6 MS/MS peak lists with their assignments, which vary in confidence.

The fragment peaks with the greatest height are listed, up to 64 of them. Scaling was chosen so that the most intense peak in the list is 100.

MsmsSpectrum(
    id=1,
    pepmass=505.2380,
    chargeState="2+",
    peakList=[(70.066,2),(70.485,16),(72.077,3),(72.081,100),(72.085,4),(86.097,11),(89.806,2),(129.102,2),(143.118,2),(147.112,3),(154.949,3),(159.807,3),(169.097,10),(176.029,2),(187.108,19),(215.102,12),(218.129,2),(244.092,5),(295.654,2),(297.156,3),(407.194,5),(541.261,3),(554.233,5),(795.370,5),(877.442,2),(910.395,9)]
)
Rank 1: VDMKEMEK - fairly high, 95%
Precursor error: -0.6 ppm
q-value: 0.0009
From protein: Inter-alpha-trypsin inhibitor heavy chain H3 (ITIH3, Q06033)
Observed mass: 1008.461 Da
Specificity: one end was not made by the enzyme
Order taken from the database: M3-E5, M6-E7
Assigned peaks:
| m/z | ion |
|---|---|
| 147.11 | y1 |
| 407.19 | y3 |
| 795.37 | y6 |
| 910.40 | y7 |
| 215.10 | b2 |
| 129.10 | y1-H2O |
| 187.11 | a2 |
| 72.08 | immonium V |

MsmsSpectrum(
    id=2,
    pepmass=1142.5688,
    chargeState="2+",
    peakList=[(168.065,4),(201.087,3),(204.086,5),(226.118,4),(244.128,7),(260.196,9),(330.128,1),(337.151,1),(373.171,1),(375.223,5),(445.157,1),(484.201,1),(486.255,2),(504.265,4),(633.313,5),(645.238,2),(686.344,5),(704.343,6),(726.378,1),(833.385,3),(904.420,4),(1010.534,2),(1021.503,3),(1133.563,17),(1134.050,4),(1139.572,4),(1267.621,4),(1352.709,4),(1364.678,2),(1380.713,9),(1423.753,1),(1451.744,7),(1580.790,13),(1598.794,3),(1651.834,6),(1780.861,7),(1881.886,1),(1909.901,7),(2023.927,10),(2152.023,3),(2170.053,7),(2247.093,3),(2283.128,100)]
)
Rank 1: ELSAERPLNEQIAEAEEDKI - high, 99%
Precursor error: +0.0 ppm
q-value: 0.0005
From protein: Secretogranin-3 (SCG3, Q8WXD2)
Observed mass: 2283.123 Da
Specificity: one end was not made by the enzyme
Order taken from the database: E1-L2, S3-R6, P7-N9, K19-I20
Assigned peaks:
| m/z | ion |
|---|---|
| 260.20 | y2 |
| 375.22 | y3 |
| 504.27 | y4 |
| 633.31 | y5 |
| 704.34 | y6 |
| 833.39 | y7 |
| 904.42 | y8 |
| 1598.79 | y14 |
| 1021.50 | y18++ |
| 686.34 | b6 |
| 1010.53 | b9 |
| 1139.57 | b10 |
| 1267.62 | b11 |
| 1380.71 | b12 |
| 1451.74 | b13 |
| 726.38 | b13++ |
| 1580.79 | b14 |
| 1651.83 | b15 |
| 1780.86 | b16 |
| 1909.90 | b17 |
| 486.26 | y4-H2O |
| 1352.71 | a12 |
| 1423.75 | a13 |
| 1133.56 | p-H2O++ |
| 1134.05 | p-NH3++ |
| 201.09 | internal AE |
| 244.13 | internal DK |
| 330.13 | internal EAE |
| 373.17 | internal EDK |
| 445.16 | internal AEED |

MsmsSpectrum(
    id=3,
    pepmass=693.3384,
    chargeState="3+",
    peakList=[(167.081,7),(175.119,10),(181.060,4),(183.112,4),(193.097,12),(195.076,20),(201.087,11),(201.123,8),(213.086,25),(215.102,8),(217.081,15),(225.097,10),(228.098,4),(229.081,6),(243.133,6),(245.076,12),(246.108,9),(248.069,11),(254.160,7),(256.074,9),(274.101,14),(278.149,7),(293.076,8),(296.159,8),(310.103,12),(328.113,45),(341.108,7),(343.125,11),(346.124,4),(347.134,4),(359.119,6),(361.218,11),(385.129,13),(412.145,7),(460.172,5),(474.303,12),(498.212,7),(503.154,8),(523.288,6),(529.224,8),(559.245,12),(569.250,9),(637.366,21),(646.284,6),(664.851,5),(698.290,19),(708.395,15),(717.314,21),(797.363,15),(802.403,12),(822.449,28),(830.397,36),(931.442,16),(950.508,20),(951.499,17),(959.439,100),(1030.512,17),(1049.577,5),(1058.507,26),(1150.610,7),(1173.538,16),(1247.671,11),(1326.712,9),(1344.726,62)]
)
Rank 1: [Carbamidomethyl]-DTSC[Carbamidomethyl]VNPPTVQNAYIVSR - low, 60%; alternatively D[Carbamidomethyl]TSC[Carbamidomethyl]VNPPTVQNAYIVSR - very low, 10%
Observed mass: 2076.993 Da
Assigned peaks (top candidate):
| m/z | ion |
|---|---|
| 175.12 | y1 |
| 361.22 | y3 |
| 474.30 | y4 |
| 637.37 | y5 |
| 708.40 | y6 |
| 822.45 | y7 |
| 950.51 | y8 |
| 1049.58 | y9 |
| 1150.61 | y10 |
| 1247.67 | y11 |
| 1344.73 | y12 |
| 274.10 | b2 |
| 1326.71 | y12-H2O |
| 343.13 | b3-H2O |
| 503.15 | b4-H2O |
| 246.11 | a2 |
| 278.15 | internal PPT-H2O |
| 296.16 | internal PPT |
| 523.29 | internal PPTVQ |

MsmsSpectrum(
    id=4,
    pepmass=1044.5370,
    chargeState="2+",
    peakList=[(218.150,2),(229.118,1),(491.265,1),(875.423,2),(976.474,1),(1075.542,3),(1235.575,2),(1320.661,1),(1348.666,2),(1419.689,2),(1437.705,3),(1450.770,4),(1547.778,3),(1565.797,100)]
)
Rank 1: DLLFRDDTVC[Carbamidomethyl]LAKLHDR via the M+1 peak - fairly high, 90%
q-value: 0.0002
From protein: Serotransferrin (TF, P02787)
Observed mass: 2087.059 Da (M+1 peak)
Order taken from the database: D1-L2, L3-D7, L14-R17
Assigned peaks:
| m/z | ion |
|---|---|
| 229.12 | b2 |
| 875.42 | b7 |
| 976.47 | b8 |
| 1075.54 | b9 |
| 1235.58 | b10 |
| 1348.67 | b11 |
| 1419.69 | b12 |
| 1547.78 | b13 |
| 1320.66 | a11 |

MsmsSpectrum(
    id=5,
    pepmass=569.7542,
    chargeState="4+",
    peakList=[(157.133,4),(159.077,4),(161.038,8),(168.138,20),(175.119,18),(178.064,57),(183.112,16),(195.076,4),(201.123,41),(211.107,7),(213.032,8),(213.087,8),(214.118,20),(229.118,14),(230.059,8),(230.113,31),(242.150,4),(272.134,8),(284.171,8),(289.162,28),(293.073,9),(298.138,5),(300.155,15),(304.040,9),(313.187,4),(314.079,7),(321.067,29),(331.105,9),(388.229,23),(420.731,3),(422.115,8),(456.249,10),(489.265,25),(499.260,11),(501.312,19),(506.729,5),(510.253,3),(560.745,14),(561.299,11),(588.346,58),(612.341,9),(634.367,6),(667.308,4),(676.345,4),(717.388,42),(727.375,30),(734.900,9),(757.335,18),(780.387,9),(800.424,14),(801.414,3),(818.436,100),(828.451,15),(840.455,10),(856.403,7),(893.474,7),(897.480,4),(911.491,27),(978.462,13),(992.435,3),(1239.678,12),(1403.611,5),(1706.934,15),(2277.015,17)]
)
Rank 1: unassigned
Observed mass: 2274.988 Da

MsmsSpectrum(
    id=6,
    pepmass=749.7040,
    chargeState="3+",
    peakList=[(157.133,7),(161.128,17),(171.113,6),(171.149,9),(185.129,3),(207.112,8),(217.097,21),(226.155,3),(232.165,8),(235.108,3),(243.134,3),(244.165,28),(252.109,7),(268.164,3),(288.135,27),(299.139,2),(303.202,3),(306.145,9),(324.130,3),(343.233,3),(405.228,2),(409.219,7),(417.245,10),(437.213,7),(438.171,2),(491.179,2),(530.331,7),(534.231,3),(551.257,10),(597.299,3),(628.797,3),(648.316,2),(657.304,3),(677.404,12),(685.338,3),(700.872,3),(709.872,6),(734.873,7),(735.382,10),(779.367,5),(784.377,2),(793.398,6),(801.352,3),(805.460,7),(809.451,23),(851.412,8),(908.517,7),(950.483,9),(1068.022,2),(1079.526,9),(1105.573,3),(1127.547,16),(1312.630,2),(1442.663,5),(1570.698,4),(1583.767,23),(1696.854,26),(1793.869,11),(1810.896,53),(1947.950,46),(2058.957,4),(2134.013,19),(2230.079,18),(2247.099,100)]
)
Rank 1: unknown
Observed mass: 2246.090 Da

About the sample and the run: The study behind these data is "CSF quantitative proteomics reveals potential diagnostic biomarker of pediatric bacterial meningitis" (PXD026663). Species sampled: Homo sapiens. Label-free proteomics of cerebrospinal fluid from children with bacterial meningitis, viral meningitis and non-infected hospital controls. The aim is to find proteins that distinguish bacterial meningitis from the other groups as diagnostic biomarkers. Enzyme used for proteolysis: trypsin. Data acquired on Q Exactive. The software merged each recognised isotope cluster into one peak at charge 1.